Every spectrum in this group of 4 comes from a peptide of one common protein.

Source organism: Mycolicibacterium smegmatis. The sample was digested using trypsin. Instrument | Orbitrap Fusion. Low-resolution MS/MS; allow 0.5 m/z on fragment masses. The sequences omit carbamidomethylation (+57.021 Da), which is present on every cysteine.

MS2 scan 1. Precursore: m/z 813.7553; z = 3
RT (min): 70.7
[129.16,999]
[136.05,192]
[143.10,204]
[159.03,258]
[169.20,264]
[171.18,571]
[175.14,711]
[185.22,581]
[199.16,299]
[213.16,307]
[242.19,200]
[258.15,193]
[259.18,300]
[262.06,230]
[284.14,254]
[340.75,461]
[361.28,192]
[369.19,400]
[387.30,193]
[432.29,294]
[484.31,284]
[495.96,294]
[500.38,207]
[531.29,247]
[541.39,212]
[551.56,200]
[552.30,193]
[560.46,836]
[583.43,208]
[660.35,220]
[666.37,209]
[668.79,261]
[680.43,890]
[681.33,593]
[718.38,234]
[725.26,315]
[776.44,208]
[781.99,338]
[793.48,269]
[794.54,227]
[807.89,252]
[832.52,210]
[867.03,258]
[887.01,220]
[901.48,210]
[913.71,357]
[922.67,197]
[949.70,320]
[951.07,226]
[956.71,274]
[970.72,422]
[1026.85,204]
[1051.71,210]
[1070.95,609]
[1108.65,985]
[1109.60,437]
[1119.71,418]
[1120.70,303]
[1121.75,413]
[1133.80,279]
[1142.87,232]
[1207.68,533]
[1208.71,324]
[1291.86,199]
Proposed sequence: TPTSLNFDDLKVGEELPVHTAR
Conf.: 99%
Matched peaks:
a2 171.18
y1 175.14
b2 199.16
y6++ 340.75
b4-H2O 369.19
b4 387.30
y4 484.31
b5 500.38
y15+++ 560.46
y5 583.43
b12++ 666.37
y12++ 668.79
y6 680.43
y13++ 725.26
y7-NH3 776.44
y7 793.48
precursor-H2O+++ 807.89
y16++ 913.71
y8 922.67
y17++ 970.72
y9 1051.71
y19++ 1070.95
y10 1108.65
y10 13C 1109.60
y11 1207.68
y11 13C 1208.71

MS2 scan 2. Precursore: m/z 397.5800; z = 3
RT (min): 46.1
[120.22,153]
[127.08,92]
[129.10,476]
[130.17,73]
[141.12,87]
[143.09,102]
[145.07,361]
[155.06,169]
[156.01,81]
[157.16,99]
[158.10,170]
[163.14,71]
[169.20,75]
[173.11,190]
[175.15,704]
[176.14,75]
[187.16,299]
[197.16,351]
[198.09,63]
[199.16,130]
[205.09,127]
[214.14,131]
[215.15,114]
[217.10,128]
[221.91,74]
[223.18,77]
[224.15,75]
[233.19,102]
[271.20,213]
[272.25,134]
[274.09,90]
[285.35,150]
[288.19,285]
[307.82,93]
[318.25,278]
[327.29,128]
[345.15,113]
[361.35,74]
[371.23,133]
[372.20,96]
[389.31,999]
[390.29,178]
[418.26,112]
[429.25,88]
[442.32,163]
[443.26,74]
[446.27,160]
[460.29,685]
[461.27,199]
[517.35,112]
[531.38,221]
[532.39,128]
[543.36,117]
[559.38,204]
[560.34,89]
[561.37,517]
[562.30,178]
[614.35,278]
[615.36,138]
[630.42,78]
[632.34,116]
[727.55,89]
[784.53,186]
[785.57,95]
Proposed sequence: KIFGLATATIR
Conf.: 99%
Matched peaks:
immonium F 120.22
y1-H2O 157.16
y1-NH3 158.10
y1 175.15
y2-NH3 or b5-H2O++ 271.20
y2 288.19
a3 361.35
b3-H2O or y3-H2O 371.23
y3 or b3 389.31
a4 418.26
b4-NH3 429.25
y4-H2O 442.32
b4 446.27
y4 460.29
y4 13C 461.27
b5 559.38
b5 13C 560.34
y5 561.37
y5 13C 562.30
b6 630.42
y6 632.34
b8-H2O or y8-H2O 784.53

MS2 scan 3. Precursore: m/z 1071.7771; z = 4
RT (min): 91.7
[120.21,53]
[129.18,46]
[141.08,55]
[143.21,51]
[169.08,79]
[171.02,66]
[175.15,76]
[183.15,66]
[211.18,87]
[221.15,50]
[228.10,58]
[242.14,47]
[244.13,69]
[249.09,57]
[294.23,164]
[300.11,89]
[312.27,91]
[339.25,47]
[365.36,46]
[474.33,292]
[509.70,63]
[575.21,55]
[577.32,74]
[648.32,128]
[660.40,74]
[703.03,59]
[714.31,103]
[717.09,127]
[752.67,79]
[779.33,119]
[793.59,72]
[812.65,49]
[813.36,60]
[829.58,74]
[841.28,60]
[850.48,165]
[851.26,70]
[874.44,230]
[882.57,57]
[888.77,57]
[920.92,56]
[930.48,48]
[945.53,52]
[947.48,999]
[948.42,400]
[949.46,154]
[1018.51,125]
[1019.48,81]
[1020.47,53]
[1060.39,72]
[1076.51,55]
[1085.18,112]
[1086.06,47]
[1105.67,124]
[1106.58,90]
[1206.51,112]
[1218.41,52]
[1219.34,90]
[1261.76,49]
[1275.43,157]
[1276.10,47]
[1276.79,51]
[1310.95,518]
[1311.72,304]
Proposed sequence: AVQDYHPAHWNLATAADLGHPGLIAPLTFTSAPAMACNQR
Conf.: 99%
Matched peaks:
immonium F 120.21
a2 143.21
b2 171.02
y1 175.15
y8++ 474.33
y5 648.32
b11++ 660.40
b6 714.31
b12++ 717.09
y6 779.33
y7 850.48
b8 882.57
y8-NH3 930.48
y8 947.48
y8 13C 948.42
y9 1018.51
b20++ 1085.18
y10 1105.67
y10 13C 1106.58
y11 1206.51
b24++ 1275.43
b25++ 1310.95

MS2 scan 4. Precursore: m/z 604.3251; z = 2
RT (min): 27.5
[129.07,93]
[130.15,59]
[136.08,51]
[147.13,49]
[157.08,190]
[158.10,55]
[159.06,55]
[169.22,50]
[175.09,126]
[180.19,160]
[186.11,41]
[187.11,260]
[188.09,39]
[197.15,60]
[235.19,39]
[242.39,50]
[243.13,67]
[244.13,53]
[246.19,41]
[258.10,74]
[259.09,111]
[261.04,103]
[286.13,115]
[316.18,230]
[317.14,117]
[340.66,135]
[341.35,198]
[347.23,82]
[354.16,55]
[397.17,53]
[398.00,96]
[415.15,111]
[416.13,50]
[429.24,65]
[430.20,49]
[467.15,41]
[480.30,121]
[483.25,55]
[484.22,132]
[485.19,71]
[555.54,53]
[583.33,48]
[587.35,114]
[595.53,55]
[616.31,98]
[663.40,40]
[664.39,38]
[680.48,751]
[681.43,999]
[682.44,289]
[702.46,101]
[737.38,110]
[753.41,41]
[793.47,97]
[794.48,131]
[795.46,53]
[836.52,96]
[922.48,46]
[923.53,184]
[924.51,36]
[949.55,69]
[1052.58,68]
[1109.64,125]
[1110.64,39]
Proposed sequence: VGEELPVHTAR
Conf.: 99%
Matched peaks:
a2 129.07
b2 157.08
y1 175.09
y2 246.19
a3 258.10
b3 286.13
y6++ 340.66
y3 347.23
b4-H2O 397.17
b4 415.15
y4-NH3 467.15
y4 484.22
y5 583.33
y6-NH3 663.40
y6 680.48
y7 793.47
y8 922.48

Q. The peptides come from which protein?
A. MaoC-like dehydratase (MSMEI_6572, I7FVN2).

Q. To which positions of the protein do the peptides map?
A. AVQDYHPAHWNLATAADLGHPGLIAPLTFTSAPAMACNQR (37-76), TPTSLNFDDLKVGEELPVHTAR (202-223), VGEELPVHTAR (213-223), KIFGLATATIR (330-340).

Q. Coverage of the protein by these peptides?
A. Coverage = 73/342 residues = 21%.